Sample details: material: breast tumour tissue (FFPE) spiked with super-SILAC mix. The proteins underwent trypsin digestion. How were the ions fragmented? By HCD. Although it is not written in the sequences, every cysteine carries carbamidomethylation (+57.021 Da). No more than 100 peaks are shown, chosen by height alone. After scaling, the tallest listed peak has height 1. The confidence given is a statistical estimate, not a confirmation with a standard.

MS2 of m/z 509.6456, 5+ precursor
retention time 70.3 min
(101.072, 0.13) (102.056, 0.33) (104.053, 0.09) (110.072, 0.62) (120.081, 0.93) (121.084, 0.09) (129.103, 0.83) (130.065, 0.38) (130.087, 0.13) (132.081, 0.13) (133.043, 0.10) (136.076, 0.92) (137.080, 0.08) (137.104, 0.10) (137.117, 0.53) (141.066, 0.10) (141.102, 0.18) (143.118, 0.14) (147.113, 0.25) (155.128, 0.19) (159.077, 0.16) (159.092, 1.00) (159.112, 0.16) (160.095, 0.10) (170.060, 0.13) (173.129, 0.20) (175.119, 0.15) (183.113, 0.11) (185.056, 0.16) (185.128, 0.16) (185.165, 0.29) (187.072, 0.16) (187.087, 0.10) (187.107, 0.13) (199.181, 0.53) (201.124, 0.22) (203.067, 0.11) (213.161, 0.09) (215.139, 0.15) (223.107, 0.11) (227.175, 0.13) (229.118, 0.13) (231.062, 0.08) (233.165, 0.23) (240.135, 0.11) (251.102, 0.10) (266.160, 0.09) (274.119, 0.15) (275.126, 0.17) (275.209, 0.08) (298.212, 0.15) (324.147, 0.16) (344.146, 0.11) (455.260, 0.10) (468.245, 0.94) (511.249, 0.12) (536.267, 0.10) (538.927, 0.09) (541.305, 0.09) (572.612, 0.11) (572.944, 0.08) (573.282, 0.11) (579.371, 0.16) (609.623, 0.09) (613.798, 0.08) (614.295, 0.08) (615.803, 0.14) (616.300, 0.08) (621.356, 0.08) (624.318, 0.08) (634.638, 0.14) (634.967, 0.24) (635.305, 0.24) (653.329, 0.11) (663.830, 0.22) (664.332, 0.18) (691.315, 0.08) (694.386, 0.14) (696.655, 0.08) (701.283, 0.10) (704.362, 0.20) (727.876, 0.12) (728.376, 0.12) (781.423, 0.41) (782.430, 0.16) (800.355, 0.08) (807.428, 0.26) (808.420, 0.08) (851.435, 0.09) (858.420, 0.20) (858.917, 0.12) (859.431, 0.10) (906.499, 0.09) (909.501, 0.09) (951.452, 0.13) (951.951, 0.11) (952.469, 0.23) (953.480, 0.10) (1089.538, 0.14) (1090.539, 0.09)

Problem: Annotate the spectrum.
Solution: 102.056 is imm. E, 129.103 is y1-18, 130.087 is y1-17, 133.043 is imm. C(cam), 136.076 is imm. Y, 137.080 is imm. Y 13C, 147.113 is y1, 159.092 is imm. W, 160.095 is imm. W 13C, 199.181 is a2, 227.175 is b2, 344.146 is int(LDD), 455.260 is y7^2, 538.927 is y13^3, 572.612 is y14^3, 572.944 is y14^3 13C, 573.282 is y14^3 13C2, 579.371 is y4, 634.638 is y16^3, 634.967 is y16^3 13C, 635.305 is y16^3 13C2, 663.830 is y11^2, 664.332 is y11^2 13C, 694.386 is y5, 696.655 is y17^3, 727.876 is y12^2, 728.376 is y12^2 13C, 781.423 is y6, 782.430 is y6 13C, 858.420 is y14^2, 858.917 is y14^2 13C, 909.501 is y7, 951.452 is y16^2, 951.951 is y16^2 13C

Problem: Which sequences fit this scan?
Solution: ILDDWGETCKGCAEKSDYIRK
Posterior probability: 99%

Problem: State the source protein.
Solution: Mesencephalic astrocyte-derived neurotrophic factor (MANF, P55145), residues 143 to 163.